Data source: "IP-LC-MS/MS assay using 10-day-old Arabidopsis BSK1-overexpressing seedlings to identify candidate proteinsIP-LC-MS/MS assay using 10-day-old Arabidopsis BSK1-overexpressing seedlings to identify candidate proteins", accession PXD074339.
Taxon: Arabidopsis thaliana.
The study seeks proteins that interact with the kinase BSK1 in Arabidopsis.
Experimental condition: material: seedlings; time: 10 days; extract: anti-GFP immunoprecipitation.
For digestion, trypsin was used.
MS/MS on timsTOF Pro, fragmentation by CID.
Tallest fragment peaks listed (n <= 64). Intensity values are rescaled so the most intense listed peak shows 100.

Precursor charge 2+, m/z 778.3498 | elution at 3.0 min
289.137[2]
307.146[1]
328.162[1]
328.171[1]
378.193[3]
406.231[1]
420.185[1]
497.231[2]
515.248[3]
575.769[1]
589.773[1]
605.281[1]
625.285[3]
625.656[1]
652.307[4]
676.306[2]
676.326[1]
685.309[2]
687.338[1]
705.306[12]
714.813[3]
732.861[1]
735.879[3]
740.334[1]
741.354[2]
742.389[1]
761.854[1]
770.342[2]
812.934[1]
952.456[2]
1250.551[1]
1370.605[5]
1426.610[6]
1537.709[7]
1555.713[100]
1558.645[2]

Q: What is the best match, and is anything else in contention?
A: SVC[Carbamidomethyl]KEHYHHAC[Carbamidomethyl]K
Probability: 0.99
Alternatives: none close

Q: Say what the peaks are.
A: y2+ 307.15 | y3+ 378.19 | y4+ 515.25 | y5+ 652.31 | y9++ 605.28 | y10++ 685.31 | b6+ 741.35 | b9++ 589.77 | b10++ 625.29 | b11++ 705.31 | y2-H2O+ 289.14 | y10-H2O++ 676.31 | precursor+ 1555.71

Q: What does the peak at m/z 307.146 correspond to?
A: m/z 307.146: y2+, the last 2 residues (CK), charge 1+.